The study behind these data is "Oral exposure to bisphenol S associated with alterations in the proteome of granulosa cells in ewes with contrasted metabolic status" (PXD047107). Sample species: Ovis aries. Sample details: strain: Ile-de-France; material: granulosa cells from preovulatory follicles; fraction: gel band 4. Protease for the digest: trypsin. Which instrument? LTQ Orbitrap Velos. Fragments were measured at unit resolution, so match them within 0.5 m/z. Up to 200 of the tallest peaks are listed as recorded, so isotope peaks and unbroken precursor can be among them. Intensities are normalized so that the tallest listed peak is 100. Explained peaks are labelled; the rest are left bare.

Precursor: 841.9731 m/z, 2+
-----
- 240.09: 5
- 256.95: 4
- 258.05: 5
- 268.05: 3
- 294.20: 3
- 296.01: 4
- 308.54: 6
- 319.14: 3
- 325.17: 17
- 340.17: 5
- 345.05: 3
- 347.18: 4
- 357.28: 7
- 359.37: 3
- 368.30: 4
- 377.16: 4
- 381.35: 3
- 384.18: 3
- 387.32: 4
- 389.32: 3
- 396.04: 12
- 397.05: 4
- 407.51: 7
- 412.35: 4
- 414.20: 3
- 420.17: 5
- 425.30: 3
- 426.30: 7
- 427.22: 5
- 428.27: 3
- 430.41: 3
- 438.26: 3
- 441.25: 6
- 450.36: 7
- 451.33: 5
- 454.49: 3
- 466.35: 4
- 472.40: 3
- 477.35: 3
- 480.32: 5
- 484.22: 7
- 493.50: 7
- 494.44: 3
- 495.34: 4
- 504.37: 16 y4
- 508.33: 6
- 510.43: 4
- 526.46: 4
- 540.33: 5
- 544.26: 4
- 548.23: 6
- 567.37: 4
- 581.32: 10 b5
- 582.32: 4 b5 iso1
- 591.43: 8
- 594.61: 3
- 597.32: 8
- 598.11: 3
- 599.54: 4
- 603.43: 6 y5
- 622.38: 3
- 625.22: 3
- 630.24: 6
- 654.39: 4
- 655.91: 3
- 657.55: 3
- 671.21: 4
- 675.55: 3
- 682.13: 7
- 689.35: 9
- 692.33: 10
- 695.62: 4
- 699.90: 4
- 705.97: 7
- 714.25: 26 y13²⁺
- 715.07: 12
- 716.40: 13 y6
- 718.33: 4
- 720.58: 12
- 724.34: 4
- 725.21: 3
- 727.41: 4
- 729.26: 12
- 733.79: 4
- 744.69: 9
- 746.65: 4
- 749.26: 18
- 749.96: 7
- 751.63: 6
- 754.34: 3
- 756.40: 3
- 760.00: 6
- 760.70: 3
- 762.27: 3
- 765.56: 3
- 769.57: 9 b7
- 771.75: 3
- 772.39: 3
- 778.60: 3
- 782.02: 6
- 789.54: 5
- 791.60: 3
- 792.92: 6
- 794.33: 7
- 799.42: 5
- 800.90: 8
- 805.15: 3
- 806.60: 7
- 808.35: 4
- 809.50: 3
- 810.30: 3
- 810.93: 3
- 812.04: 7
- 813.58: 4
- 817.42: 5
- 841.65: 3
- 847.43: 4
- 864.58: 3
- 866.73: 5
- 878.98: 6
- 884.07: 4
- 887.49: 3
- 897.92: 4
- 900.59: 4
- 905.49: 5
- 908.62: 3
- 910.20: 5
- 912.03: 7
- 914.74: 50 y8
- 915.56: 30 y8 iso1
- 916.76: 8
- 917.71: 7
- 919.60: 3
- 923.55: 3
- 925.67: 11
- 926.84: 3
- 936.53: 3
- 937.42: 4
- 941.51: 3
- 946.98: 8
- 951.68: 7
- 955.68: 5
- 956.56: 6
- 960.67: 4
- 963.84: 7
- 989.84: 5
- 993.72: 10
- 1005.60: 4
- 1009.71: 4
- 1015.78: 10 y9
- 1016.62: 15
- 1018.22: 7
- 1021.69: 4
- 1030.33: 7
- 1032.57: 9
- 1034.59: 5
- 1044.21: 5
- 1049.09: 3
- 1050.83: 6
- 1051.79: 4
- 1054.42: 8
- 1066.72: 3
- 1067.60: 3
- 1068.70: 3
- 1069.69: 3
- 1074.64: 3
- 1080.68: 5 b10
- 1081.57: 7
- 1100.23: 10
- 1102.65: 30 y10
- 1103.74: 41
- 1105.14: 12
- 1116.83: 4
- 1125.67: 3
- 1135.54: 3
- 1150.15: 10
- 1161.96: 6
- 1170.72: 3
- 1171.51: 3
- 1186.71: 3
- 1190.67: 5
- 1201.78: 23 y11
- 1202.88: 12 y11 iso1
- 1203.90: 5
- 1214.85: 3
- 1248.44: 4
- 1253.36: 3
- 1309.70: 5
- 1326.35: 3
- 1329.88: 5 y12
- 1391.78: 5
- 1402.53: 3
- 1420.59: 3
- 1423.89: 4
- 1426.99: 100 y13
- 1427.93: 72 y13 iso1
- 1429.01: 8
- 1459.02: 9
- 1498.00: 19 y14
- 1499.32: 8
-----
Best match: (cam)-KAPQVSTPTLVEISR
Posterior probability: 45%
Also possible: K(cam)APQVSTPTLVEISR (prob. 45%)
The doubt is over which residue is modified.
Neutral mass: 1681.932 Da